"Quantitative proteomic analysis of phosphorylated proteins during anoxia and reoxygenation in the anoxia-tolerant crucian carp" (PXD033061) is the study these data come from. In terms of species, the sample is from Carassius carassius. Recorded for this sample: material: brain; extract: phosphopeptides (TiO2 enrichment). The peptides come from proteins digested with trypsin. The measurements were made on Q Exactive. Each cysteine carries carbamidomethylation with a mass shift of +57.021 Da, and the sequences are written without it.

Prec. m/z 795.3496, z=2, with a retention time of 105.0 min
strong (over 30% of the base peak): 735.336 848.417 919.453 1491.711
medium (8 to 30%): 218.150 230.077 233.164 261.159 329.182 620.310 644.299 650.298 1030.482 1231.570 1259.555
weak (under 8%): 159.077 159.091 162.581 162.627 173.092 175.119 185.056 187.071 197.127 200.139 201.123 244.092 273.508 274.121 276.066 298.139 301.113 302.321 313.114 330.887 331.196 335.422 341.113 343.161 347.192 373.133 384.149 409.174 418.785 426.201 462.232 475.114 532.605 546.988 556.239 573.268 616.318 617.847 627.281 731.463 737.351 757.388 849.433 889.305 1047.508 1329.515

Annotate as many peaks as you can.
218.150 (y2 +AK) | 347.192 (y3 +E) | 620.310 (y5 +CI) | 735.336 (y6 +D) | 848.417 (y7 +I) | 919.453 (y8 +A) | 1047.508 (y9 +Q) | 261.159 (b2 +FI) | 200.139 (y2-H2O) | 201.123 (y2-NH3) | 329.182 (y3-H2O) | 1030.482 (y9-NH3) | 1231.570 (y11-H3PO4) | 573.268 (b5-H3PO4) | 644.299 (b6-H3PO4) | 757.388 (b7-H3PO4) | 233.164 (a2) | 244.092 (internal DQ) | 274.121 (internal CI) | 276.066 (internal DC)

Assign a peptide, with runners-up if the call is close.
FIS[Phospho]DQAIDCIEAK, 99%